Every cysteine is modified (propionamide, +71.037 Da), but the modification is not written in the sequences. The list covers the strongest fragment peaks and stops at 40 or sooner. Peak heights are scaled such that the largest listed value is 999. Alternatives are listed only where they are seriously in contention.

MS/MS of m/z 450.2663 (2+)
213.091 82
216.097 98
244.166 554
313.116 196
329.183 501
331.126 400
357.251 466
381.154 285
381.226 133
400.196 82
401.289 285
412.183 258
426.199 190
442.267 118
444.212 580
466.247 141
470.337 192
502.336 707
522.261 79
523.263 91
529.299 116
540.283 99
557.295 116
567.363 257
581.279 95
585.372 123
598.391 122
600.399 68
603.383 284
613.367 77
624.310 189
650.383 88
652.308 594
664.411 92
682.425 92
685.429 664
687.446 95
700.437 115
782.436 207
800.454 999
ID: VDSQILPK
ID confidence: high
Chemical formula: C40H70N10O13; Error: +6.3 ppm; Bond coverage: 6 of 7; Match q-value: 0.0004; Protein match: Large ribosomal subunit protein eL6 (RPL6, Q02878); Protein positions: 253-260; Organism: Homo sapiens; Specificity: one end was not made by the enzyme
Peak annotations: 244.166 is y2, 357.251 is y3, 470.337 is y4, 598.391 is y5, 685.429 is y6, 800.454 is y7, 782.436 is y7-H2O, 412.183 is b4-H2O, 313.116 is internal-DSQ-H2O, 329.183 is internal-SQI, 331.126 is internal-DSQ, 442.267 is internal-SQIL, 444.212 is internal-DSQI

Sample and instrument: Origin (species): Homo sapiens. The peptides result from digestion with trypsin. Acquired on timsTOF Pro.